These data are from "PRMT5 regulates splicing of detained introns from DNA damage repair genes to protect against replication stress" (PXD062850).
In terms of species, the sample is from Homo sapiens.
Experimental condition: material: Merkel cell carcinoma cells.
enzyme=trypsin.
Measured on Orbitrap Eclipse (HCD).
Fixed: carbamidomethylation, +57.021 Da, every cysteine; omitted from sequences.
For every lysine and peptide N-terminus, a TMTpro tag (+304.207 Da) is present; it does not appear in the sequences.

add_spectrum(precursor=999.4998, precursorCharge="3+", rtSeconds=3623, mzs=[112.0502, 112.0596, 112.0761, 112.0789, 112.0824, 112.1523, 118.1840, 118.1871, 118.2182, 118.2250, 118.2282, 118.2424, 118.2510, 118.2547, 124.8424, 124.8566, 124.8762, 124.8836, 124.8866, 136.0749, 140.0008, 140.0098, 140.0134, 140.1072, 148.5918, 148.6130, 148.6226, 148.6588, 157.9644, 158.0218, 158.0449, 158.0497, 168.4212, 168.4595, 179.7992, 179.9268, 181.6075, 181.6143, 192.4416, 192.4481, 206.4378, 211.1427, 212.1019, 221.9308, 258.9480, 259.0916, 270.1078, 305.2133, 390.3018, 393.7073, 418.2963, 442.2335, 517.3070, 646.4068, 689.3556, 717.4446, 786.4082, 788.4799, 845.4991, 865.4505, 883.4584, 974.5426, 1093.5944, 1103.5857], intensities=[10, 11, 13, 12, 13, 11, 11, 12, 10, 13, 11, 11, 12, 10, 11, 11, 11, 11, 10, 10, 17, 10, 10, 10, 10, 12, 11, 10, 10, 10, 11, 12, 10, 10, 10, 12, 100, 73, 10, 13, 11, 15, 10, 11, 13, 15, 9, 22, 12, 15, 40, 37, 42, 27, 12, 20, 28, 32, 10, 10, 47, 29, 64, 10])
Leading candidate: LLDAAGEEGEAGDEELPLPPGDVGVSR (0.90)
Mods: only the fixed ones | Matched intensity: 41% | Cleavages seen: 12 of 26 | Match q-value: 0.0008
Annotated peaks: y11 = 1093.5944 | y9 = 883.4584 | y5 = 517.3070 | b1 = 418.2963 | y9^2+ = 442.2335 | b5 = 788.4799 | b7 = 974.5426 | y8 = 786.4082 | b3 = 646.4068 | intact tag = 305.2133 | b4 = 717.4446 | y8^2+ = 393.7073 | a1 = 390.3018 | y7 = 689.3556 | b8 = 1103.5857 | b6 = 845.4991 | y9-H2O = 865.4505 | internal-PGD = 270.1078